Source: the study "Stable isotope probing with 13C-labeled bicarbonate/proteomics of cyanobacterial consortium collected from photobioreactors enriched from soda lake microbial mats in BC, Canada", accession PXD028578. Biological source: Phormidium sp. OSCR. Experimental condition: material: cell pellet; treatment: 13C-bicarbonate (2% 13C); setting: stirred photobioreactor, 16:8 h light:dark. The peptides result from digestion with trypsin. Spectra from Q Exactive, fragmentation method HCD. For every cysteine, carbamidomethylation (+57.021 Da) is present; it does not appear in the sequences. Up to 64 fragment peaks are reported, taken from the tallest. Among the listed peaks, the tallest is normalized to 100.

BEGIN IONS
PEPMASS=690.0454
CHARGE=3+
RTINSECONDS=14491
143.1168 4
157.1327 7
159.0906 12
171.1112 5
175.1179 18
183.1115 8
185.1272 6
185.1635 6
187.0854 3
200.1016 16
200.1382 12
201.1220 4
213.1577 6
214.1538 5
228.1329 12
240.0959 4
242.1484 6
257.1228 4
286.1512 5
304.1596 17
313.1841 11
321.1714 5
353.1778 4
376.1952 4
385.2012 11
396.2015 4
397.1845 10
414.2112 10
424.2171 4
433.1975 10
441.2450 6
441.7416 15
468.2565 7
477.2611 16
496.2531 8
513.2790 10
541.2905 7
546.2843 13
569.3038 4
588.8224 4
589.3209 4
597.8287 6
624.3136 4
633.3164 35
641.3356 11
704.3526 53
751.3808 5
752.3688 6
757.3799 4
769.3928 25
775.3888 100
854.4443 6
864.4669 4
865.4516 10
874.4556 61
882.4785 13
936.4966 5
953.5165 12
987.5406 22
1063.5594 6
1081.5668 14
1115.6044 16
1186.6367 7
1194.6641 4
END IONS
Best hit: QVWVQQLAQLVAASLEER
Confidence: very strong
Runners-up: none in contention
Modified residues: none; Molecular formula: C92H150N26O28; Mass error: +1.5 ppm; Share of listed intensity explained: 86%; Measured neutral mass: 2067.114 Da; Order not fixed by the main ion series: Q1-V2
Fragment ions: 775.3888 -> y_7+, 874.4556 -> y_8+, 704.3526 -> y_6+, 633.3164 -> y_5+, 769.3928 -> b_6+, 987.5406 -> y_9+, 175.1179 -> y_1+, 304.1596 -> y_2+, 200.1016 -> AQ internal, 1115.6044 -> y_10+, 1081.5668 -> b_9+, 546.2843 -> y_4+, 882.4785 -> b_7+, 228.1329 -> b_2+, 953.5165 -> b_8+, 159.0906 -> Imm-W, 200.1382 -> a_2+, 313.1841 -> QLA internal, 641.3356 -> b_5+, 513.2790 -> b_4+, 397.1845 -> b_3-NH3+, 414.2112 -> b_3+, 433.1975 -> y_3+, 865.4516 -> b_7-NH3+, 496.2531 -> b_4-NH3+, 183.1115 -> SL-H2O internal, 1186.6367 -> y_11+, 157.1327 -> LA-CO internal, 441.2450 -> QQLA internal, 185.1272 -> LA internal, 1063.5594 -> b_9-H2O+, 752.3688 -> b_6-NH3+, 185.1635 -> LV-CO internal, 242.1484 -> QL internal, 213.1577 -> LV internal, 214.1538 -> QL-CO internal, 751.3808 -> b_6-H2O+, 171.1112 -> VA internal, 936.4966 -> b_8-NH3+, 286.1512 -> y_2-H2O+, 864.4669 -> b_7-H2O+, 201.1220 -> SL internal, 143.1168 -> VA-CO internal, 257.1228 -> QQ internal, 1194.6641 -> b_10+, 624.3136 -> b_5-NH3+, 757.3799 -> y_7-H2O+, 396.2015 -> b_3-H2O+